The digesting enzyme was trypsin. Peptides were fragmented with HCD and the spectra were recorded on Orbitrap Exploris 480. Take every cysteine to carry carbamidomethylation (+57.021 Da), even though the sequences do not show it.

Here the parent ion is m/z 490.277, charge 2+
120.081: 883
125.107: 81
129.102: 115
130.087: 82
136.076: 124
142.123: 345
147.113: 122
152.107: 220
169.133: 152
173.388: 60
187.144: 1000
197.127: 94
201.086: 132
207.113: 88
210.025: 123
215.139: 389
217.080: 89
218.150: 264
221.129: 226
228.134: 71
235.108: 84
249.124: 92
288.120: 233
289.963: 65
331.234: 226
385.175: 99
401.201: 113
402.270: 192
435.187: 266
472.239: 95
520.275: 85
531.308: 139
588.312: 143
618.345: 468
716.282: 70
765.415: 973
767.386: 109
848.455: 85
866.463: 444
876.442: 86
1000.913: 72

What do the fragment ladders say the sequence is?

Precursor m/z 490.277, charge 2+, neutral mass 978.539 Da.

In the y series, reading runs from the C-terminus and begins at water plus a proton (19.018):
y1 147.113: +128.095 = K
y2 218.150: +71.037 = A
y3 331.234: +113.084 = L/I
y4 402.270: +71.036 = A
y5 531.308: +129.038 = E
y6 618.345: +87.037 = S
y7 765.415: +147.070 = F
y8 866.463: +101.048 = T
Beyond the last y ion, up to the whole peptide (MH+): 113.08 = L/I

So the match is LTFSEALAK, and its mass works out to 978.539 Da. Note that the steps do not separate L from I.

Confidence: 99%
Ions assigned:
- 147.113: y1 +K
- 218.150: y2 +A
- 331.234: y3 +L
- 402.270: y4 +A
- 531.308: y5 +E
- 618.345: y6 +S
- 765.415: y7 +F
- 866.463: y8 +T
- 215.139: b2 +LT
- 129.102: y1-H2O
- 130.087: y1-NH3
- 848.455: y8-H2O
- 197.127: b2-H2O
- 187.144: a2
- 201.086: EA internal
- 207.113: FS-CO internal
- 217.080: SE internal
- 221.129: TF-CO internal
- 235.108: FS internal
- 249.124: TF internal
- 288.120: SEA internal
- 401.201: SEAL internal
- 435.187: FSEA internal
- 120.081: immonium F